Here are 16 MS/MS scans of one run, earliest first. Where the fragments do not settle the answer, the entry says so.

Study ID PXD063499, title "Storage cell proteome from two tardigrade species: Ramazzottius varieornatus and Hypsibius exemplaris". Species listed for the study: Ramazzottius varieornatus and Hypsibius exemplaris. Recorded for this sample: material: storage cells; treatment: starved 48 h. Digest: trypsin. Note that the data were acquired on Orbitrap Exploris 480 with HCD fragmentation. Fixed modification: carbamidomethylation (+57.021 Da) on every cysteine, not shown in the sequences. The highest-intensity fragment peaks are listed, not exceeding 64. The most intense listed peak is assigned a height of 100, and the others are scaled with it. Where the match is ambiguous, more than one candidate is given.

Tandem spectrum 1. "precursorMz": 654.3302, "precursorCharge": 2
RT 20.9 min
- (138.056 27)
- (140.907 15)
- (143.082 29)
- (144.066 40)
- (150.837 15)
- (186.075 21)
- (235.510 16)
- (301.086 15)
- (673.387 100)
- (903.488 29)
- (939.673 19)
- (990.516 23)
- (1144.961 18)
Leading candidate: AASSSTEPVGTTAK isolated at M+1
Posterior probability: 0.90
Formula: C53H91N15O23
Share of listed intensity explained: 49%
Species: Ramazzottius varieornatus
Fragment assignments: [(673.387, "y7"), (903.488, "y9"), (990.516, "y10"), (143.082, "b2")]

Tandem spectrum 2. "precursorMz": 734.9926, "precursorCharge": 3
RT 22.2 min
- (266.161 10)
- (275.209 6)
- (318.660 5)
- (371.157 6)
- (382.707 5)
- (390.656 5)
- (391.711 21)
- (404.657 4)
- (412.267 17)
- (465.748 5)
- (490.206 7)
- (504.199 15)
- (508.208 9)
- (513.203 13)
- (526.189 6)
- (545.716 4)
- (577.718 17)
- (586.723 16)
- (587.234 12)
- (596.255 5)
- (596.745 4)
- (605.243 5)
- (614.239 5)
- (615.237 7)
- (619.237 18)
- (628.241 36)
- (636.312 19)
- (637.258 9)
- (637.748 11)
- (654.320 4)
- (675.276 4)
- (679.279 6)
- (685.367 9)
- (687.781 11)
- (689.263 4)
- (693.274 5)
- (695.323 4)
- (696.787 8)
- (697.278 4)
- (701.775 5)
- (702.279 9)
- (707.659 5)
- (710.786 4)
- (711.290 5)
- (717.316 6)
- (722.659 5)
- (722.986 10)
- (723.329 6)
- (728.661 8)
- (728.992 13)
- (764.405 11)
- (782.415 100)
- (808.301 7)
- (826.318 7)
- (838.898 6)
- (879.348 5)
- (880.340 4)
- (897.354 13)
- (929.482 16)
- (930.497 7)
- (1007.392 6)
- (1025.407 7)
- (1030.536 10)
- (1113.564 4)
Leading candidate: EGDSHYHAQM[+15.9949]TFPGTDHKK isolated at M+1
Posterior probability: 0.99
Formula: C94H136N28O32S
Share of listed intensity explained: 70%
Species: Ramazzottius varieornatus
Fragment assignments: [(275.209, "y2"), (412.267, "y3"), (685.367, "y6"), (782.415, "y7"), (391.711, "y7^2"), (929.482, "y8"), (1030.536, "y9"), (838.898, "y14^2"), (526.189, "b5"), (689.263, "b6"), (826.318, "b7"), (897.354, "b8"), (1025.407, "b9"), (513.203, "b9^2"), (586.723, "b10^2"), (637.258, "b11^2"), (710.786, "b12^2"), (764.405, "y7-H2O"), (382.707, "y7-H2O^2"), (1113.564, "y10-CH4SO"), (808.301, "b7-H2O"), (404.657, "b7-H2O^2"), (879.348, "b8-H2O"), (1007.392, "b9-H2O"), (504.199, "b9-H2O^2"), (577.718, "b10-H2O^2"), (628.241, "b11-H2O^2"), (701.775, "b12-H2O^2"), (702.279, "b12-NH3^2"), (728.661, "precursor-H2O^3"), (728.992, "precursor-NH3^3"), (266.161, "internal HK"), (371.157, "internal PGTD"), (636.312, "internal PGTDHK"), (711.290, "b12^2 isotope")]

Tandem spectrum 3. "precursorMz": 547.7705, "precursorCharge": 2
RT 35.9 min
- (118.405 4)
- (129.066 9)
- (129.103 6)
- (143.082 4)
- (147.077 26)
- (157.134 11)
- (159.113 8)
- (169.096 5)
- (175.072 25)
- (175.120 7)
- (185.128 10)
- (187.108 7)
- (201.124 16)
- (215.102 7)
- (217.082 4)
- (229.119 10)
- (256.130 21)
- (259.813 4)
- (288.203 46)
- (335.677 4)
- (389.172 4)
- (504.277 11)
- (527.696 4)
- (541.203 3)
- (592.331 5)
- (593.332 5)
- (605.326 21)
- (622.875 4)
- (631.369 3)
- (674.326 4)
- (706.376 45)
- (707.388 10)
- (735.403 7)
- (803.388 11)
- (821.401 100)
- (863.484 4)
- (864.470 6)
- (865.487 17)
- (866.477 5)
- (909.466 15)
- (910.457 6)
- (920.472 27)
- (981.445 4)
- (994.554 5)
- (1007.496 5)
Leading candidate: SSVDTTTDLR
Posterior probability: 0.99
Formula: C43H75N13O20
Share of listed intensity explained: 72%
Species: Ramazzottius varieornatus
Fragment assignments: [(175.120, "y1"), (288.203, "y2"), (504.277, "y4"), (605.326, "y5"), (706.376, "y6"), (821.401, "y7"), (920.472, "y8"), (1007.496, "y9"), (175.072, "b2"), (389.172, "b4"), (803.388, "y7-H2O"), (256.130, "b3-H2O"), (147.077, "a2"), (159.113, "internal SV-CO"), (169.096, "internal SV-H2O"), (187.108, "internal SV"), (201.124, "internal DL-CO"), (215.102, "internal VD"), (217.082, "internal DT"), (229.119, "internal DL")]

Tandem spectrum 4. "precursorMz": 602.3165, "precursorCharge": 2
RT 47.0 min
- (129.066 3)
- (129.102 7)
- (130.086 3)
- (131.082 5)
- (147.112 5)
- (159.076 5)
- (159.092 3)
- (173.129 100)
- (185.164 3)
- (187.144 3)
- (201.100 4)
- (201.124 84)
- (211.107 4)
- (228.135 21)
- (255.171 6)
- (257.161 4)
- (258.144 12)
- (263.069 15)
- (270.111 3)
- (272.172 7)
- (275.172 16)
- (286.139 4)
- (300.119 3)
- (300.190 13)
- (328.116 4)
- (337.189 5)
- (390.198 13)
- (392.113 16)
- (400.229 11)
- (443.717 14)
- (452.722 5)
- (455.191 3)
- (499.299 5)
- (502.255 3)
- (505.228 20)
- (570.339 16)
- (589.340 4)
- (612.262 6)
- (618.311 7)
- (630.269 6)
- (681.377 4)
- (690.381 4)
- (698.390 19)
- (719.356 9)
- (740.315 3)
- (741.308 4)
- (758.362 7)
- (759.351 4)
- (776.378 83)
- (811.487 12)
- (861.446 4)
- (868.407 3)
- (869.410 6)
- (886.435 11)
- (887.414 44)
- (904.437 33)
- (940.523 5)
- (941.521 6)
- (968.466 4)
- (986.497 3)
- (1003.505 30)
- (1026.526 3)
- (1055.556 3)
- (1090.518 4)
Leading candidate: SLVQGTIDN[+0.9840]QK
Posterior probability: 0.99
Formula: C50H86N14O20
Share of listed intensity explained: 72%
Species: Ramazzottius varieornatus
Fragment assignments: [(147.112, "y1"), (275.172, "y2"), (390.198, "y3"), (505.228, "y4"), (618.311, "y5"), (719.356, "y6"), (776.378, "y7"), (904.437, "y8"), (452.722, "y8^2"), (1003.505, "y9"), (502.255, "y9^2"), (201.124, "b2"), (300.190, "b3"), (129.102, "y1-H2O"), (130.086, "y1-NH3"), (257.161, "y2-H2O"), (258.144, "y2-NH3"), (758.362, "y7-H2O"), (759.351, "y7-NH3"), (886.435, "y8-H2O"), (887.414, "y8-NH3"), (443.717, "y8-H2O^2"), (173.129, "a2"), (131.082, "internal GT-CO"), (159.076, "internal GT"), (228.135, "internal VQ")]

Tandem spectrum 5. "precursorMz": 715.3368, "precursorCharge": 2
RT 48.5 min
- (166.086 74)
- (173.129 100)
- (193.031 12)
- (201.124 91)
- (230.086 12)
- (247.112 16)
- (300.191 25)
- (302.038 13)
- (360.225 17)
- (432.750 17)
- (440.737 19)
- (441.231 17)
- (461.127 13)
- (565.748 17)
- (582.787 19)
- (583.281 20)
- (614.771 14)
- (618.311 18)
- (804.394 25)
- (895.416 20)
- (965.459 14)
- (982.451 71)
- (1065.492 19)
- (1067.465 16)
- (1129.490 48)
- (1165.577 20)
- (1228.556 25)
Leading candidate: SIVM[+15.9949]SNYEENVK isolated at M+1
Posterior probability: 0.99
Formula: C60H97N15O23S
Share of listed intensity explained: 58%
Species: Ramazzottius varieornatus
Fragment assignments: [(360.225, "y3"), (618.311, "y5"), (895.416, "y7"), (982.451, "y8"), (1129.490, "y9"), (1228.556, "y10"), (201.124, "b2"), (300.191, "b3"), (1065.492, "y9-CH4SO"), (173.129, "a2"), (247.112, "internal VM[+15.9949]")]

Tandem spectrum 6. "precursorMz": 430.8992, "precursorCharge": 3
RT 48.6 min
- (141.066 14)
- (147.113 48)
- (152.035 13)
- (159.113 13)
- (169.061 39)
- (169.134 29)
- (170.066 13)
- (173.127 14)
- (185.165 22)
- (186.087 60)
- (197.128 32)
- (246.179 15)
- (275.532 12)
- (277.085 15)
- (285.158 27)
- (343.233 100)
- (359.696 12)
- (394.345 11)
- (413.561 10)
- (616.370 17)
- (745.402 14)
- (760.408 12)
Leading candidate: GQVLM[+15.9949]ESSVPVK isolated at M+1
Posterior probability: 0.99
Formula: C55H96N14O19S
Share of listed intensity explained: 75%
Species: Ramazzottius varieornatus
Fragment assignments: [(147.113, "y1"), (246.179, "y2"), (343.233, "y3"), (616.370, "y6"), (745.402, "y7"), (186.087, "b2"), (285.158, "b3"), (169.061, "b2-NH3"), (169.134, "internal VP-CO"), (197.128, "internal VP"), (277.085, "internal M[+15.9949]E"), (170.066, "b2-NH3 isotope")]

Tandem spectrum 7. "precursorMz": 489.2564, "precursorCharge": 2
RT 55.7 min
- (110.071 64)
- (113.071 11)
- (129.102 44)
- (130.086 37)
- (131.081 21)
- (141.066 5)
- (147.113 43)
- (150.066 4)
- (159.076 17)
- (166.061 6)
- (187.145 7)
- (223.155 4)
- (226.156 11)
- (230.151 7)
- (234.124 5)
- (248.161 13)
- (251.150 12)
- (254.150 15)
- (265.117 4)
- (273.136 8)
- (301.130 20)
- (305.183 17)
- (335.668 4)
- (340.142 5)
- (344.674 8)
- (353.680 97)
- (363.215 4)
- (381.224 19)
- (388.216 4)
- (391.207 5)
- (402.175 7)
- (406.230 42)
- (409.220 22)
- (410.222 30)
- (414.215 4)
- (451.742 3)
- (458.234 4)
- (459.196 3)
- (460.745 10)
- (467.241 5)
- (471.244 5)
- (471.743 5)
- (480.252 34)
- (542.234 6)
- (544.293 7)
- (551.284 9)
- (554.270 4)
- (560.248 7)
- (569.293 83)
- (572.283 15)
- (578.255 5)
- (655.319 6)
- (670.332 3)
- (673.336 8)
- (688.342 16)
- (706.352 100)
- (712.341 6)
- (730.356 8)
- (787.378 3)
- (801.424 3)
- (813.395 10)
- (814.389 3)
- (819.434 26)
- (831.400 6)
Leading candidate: GTIHYTGTK
Posterior probability: 0.99
Formula: C43H68N12O14
Share of listed intensity explained: 89%
Species: Ramazzottius varieornatus
Fragment assignments: [(147.113, "y1"), (248.161, "y2"), (305.183, "y3"), (406.230, "y4"), (569.293, "y5"), (706.352, "y6"), (353.680, "y6^2"), (819.434, "y7"), (410.222, "y7^2"), (460.745, "y8^2"), (159.076, "b2"), (409.220, "b4"), (572.283, "b5"), (673.336, "b6"), (730.356, "b7"), (831.400, "b8"), (129.102, "y1-H2O"), (130.086, "y1-NH3"), (230.151, "y2-H2O"), (388.216, "y4-H2O"), (551.284, "y5-H2O"), (688.342, "y6-H2O"), (344.674, "y6-H2O^2"), (801.424, "y7-H2O"), (451.742, "y8-H2O^2"), (141.066, "b2-H2O"), (254.150, "b3-H2O"), (391.207, "b4-H2O"), (554.270, "b5-H2O"), (655.319, "b6-H2O"), (712.341, "b7-H2O"), (813.395, "b8-H2O"), (131.081, "a2"), (381.224, "a4"), (480.252, "precursor-H2O^2"), (223.155, "internal IH-CO"), (251.150, "internal IH"), (265.117, "internal YT"), (273.136, "internal HY-CO"), (301.130, "internal HY"), (402.175, "internal HYT"), (414.215, "internal IHY"), (459.196, "internal HYTG"), (110.071, "imm. H")]

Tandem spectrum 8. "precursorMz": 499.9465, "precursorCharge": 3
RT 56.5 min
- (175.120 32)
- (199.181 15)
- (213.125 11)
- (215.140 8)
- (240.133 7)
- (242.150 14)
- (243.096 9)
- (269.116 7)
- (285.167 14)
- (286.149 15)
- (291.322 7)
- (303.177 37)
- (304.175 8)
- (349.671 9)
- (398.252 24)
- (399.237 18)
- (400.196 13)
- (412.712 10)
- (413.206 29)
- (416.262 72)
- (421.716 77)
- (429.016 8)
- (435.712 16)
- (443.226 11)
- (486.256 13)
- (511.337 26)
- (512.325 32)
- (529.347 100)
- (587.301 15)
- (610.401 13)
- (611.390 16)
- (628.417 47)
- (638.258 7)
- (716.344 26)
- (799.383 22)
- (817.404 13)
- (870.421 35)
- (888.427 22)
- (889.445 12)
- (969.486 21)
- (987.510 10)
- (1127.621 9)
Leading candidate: unassigned

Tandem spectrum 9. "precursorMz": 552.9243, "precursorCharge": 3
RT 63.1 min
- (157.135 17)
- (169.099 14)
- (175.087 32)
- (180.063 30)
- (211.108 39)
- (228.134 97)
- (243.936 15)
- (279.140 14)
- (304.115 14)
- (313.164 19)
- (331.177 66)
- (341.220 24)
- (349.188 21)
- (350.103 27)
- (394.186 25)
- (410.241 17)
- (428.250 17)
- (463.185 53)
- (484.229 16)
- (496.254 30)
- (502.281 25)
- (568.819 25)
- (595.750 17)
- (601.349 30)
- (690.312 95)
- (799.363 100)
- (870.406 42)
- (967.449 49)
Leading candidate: VQISM[+15.9949]DPASSEFW[+15.9949]K
Posterior probability: 0.75
Alternatives: none of these, probability 0.25
Fragment assignments: [(349.188, "y2"), (496.254, "y3"), (799.363, "y6"), (870.406, "y7"), (967.449, "y8"), (484.229, "y8^2"), (228.134, "b2"), (341.220, "b3"), (428.250, "b4"), (690.312, "b6"), (331.177, "y2-H2O"), (211.108, "b2-NH3"), (410.241, "b4-H2O"), (169.099, "internal PA"), (304.115, "internal SSE"), (350.103, "internal SM[+15.9949]D"), (463.185, "internal ISM[+15.9949]D")]

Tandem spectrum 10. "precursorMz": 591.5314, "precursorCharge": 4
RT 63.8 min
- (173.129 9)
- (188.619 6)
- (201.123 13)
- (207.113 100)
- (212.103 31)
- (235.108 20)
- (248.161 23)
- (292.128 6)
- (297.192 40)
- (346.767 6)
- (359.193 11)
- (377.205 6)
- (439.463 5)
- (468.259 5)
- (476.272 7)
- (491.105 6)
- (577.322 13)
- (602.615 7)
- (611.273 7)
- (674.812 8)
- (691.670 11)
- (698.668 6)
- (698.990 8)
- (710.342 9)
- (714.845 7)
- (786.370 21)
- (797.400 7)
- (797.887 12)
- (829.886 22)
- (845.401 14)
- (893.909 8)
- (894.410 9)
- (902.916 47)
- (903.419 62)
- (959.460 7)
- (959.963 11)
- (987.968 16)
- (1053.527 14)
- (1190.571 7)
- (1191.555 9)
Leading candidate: AYGPGLN[+0.9840]GGFTHHSNQFTVETK
Posterior probability: 0.98
Formula: C105H151N29O34
Share of listed intensity explained: 71%
Species: Ramazzottius varieornatus
Fragment assignments: [(248.161, "y2"), (377.205, "y3"), (476.272, "y4"), (577.322, "y5"), (1053.527, "y9"), (1190.571, "y10"), (714.845, "y12^2"), (845.401, "y15^2"), (902.916, "y16^2"), (959.460, "y17^2"), (987.968, "y18^2"), (710.342, "y20^3"), (235.108, "b2"), (292.128, "b3"), (893.909, "b17^2"), (359.193, "y3-H2O"), (894.410, "y16-NH3^2"), (207.113, "a2"), (173.129, "internal TV-CO"), (201.123, "internal TV"), (212.103, "internal GPG"), (903.419, "y16^2 isotope"), (959.963, "y17^2 isotope")]

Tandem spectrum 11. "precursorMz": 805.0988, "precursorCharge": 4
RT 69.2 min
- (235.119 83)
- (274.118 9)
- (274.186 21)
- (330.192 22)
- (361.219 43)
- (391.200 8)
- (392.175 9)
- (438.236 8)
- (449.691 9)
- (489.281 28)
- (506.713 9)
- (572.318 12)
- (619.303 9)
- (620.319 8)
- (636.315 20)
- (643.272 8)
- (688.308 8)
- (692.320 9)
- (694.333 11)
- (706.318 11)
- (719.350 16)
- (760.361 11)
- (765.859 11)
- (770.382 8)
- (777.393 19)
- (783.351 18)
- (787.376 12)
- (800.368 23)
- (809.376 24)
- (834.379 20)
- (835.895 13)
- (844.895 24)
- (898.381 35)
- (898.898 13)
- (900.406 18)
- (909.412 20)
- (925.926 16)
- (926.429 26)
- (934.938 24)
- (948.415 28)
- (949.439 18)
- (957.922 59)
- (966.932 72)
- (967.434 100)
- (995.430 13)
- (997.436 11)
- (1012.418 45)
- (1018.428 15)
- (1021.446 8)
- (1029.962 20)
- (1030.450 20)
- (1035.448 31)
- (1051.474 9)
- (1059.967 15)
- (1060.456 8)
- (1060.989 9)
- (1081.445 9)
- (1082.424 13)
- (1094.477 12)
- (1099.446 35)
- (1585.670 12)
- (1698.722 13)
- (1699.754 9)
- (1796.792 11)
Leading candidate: HPIYDNVRPFM[+15.9949]SGSAEDWSNDM[+31.9898]MQSVR
Posterior probability: 0.65
Alternatives: HPIYDNVRPFM[+15.9949]SGSAEDWSNDMM[+31.9898]QSVR, probability 0.20
Too few site-determining ions to place the modification firmly.
Species: Ramazzottius varieornatus
Fragment assignments, taking the likeliest candidate: [(274.186, "y2"), (361.219, "y3"), (489.281, "y4"), (620.319, "y5"), (783.351, "y6"), (392.175, "y6^2"), (898.381, "y7"), (449.691, "y7^2"), (1012.418, "y8"), (506.713, "y8^2"), (1099.446, "y9"), (643.272, "y10^2"), (235.119, "b2"), (765.859, "b13^2"), (809.376, "b14^2"), (844.895, "b15^2"), (909.412, "b16^2"), (966.932, "b17^2"), (1059.967, "b18^2"), (1081.445, "y9-H2O"), (1082.424, "y9-NH3"), (330.192, "b3-H2O"), (800.368, "b14-H2O^2"), (835.895, "b15-H2O^2"), (900.406, "b16-H2O^2"), (957.922, "b17-H2O^2"), (1051.474, "b18-NH3^2"), (1094.477, "b19-H2O^2"), (274.118, "internal WS"), (967.434, "b17^2 isotope")]

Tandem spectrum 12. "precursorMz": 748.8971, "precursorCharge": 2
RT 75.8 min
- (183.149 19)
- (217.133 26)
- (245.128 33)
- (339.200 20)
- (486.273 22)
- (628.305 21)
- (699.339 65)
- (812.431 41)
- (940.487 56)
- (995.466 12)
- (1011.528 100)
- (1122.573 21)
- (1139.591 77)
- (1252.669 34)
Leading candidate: FPIQAQIADGE[-18.0106]VAR
Posterior probability: 0.45
Alternatives: FPIQAQIAD[-18.0106]GEVAR, probability 0.40; none of these, probability 0.15
Too few site-determining ions to place the modification firmly.
Species: Ramazzottius varieornatus
Fragment assignments, taking the likeliest candidate: [(628.305, "y6"), (699.339, "y7"), (812.431, "y8"), (940.487, "y9"), (1011.528, "y10"), (1139.591, "y11"), (1252.669, "y12"), (245.128, "b2"), (486.273, "b4"), (1122.573, "y11-NH3"), (217.133, "a2")]

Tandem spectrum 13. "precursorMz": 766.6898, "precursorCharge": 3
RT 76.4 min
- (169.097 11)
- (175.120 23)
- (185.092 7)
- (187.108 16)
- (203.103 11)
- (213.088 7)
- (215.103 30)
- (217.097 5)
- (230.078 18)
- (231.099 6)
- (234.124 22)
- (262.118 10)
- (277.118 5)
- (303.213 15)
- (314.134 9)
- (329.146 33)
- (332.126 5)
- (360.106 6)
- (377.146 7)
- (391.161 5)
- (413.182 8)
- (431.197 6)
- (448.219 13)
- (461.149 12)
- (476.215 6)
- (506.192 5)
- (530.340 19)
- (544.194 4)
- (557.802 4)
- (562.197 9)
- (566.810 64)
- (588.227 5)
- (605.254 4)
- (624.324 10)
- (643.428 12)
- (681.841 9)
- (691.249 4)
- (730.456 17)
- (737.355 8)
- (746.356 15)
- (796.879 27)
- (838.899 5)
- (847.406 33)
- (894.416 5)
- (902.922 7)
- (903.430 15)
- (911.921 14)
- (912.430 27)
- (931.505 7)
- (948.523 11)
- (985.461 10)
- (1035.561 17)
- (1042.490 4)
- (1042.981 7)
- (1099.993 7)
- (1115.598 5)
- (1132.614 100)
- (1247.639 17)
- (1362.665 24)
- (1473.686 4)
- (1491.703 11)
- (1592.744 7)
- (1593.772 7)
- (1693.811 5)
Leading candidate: VDNFETTEDDPSW[+31.9898]SINIKR
Posterior probability: 0.90
Formula: C98H148N26O38
Share of listed intensity explained: 89%
Species: Ramazzottius varieornatus
Fragment assignments: [(175.120, "y1"), (303.213, "y2"), (530.340, "y4"), (643.428, "y5"), (730.456, "y6"), (948.523, "y7"), (1035.561, "y8"), (1132.614, "y9"), (566.810, "y9^2"), (1247.639, "y10"), (624.324, "y10^2"), (1362.665, "y11"), (681.841, "y11^2"), (1491.703, "y12"), (746.356, "y12^2"), (1592.744, "y13"), (796.879, "y13^2"), (1693.811, "y14"), (847.406, "y14^2"), (911.921, "y15^2"), (985.461, "y16^2"), (1042.490, "y17^2"), (1099.993, "y18^2"), (215.103, "b2"), (329.146, "b3"), (476.215, "b4"), (605.254, "b5"), (931.505, "y7-NH3"), (1115.598, "y9-NH3"), (557.802, "y9-H2O^2"), (1473.686, "y12-H2O"), (737.355, "y12-H2O^2"), (838.899, "y14-NH3^2"), (902.922, "y15-H2O^2"), (588.227, "b5-NH3"), (187.108, "a2"), (448.219, "a4"), (185.092, "internal PS"), (203.103, "internal TT"), (213.088, "internal DP"), (230.078, "internal DN"), (231.099, "internal ET"), (234.124, "internal NF-CO"), (262.118, "internal NF"), (277.118, "internal FE"), (360.106, "internal EDD"), (377.146, "internal DNF"), (391.161, "internal NFE"), (461.149, "internal TEDD"), (506.192, "internal DNFE"), (912.430, "y15^2 isotope")]

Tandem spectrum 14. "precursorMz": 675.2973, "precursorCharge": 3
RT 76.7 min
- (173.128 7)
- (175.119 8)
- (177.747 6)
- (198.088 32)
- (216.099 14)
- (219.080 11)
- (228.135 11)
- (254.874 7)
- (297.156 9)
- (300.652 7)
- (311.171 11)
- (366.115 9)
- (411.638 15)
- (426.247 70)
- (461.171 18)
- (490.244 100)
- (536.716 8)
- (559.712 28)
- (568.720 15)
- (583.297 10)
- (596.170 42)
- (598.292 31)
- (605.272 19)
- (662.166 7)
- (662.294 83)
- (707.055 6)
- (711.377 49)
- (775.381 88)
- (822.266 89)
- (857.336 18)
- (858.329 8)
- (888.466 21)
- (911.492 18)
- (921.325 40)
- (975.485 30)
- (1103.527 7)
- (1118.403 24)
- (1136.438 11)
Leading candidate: M[+31.9898]AMDDPEVQSIIGDPAM[+15.9949]R
Posterior probability: 0.70
Alternatives: MAM[+31.9898]DDPEVQSIIGDPAM[+15.9949]R, probability 0.15; none of these, probability 0.15
Too few site-determining ions to place the modification firmly.
Species: Ramazzottius varieornatus
Fragment assignments, taking the likeliest candidate: [(175.119, "y1"), (490.244, "y4"), (605.272, "y5"), (662.294, "y6"), (775.381, "y7"), (888.466, "y8"), (975.485, "y9"), (366.115, "b3"), (596.170, "b5"), (822.266, "b7"), (921.325, "b8"), (1136.438, "b10"), (426.247, "y4-CH4SO"), (598.292, "y6-CH4SO"), (711.377, "y7-CH4SO"), (911.492, "y9-CH4SO"), (1118.403, "b10-H2O"), (198.088, "internal QS-H2O"), (216.099, "internal QS"), (219.080, "internal AM[+15.9949]"), (228.135, "internal VQ")]

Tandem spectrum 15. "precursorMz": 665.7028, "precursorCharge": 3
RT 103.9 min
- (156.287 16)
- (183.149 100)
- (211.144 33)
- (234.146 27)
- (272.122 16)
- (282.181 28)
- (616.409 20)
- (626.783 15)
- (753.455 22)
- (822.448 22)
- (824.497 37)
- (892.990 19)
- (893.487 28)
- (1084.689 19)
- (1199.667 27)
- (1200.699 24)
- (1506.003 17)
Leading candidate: PLAATGEGVDFLAHVGLISK
Posterior probability: 0.90
Formula: C91H147N23O27
Share of listed intensity explained: 76%
Species: Ramazzottius varieornatus
Fragment assignments: [(234.146, "y2"), (616.409, "y6"), (753.455, "y7"), (824.497, "y8"), (1199.667, "y11"), (892.990, "y18^2"), (211.144, "b2"), (282.181, "b3"), (183.149, "a2"), (272.122, "internal GVD"), (893.487, "y18^2 isotope")]

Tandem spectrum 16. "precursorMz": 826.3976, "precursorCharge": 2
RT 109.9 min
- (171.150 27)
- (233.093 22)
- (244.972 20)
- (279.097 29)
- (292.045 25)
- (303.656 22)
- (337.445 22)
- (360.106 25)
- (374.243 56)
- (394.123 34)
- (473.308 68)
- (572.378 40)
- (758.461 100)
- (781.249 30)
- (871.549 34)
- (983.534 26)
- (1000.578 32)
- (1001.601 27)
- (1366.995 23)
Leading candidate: YDDEEEIWVVNLK
Posterior probability: 0.99
Formula: C75H110N16O26
Share of listed intensity explained: 68%
Species: Ramazzottius varieornatus
Fragment assignments: [(374.243, "y3"), (473.308, "y4"), (572.378, "y5"), (758.461, "y6"), (871.549, "y7"), (1000.578, "y8"), (279.097, "b2"), (394.123, "b3"), (781.249, "b6"), (360.106, "internal DDE")]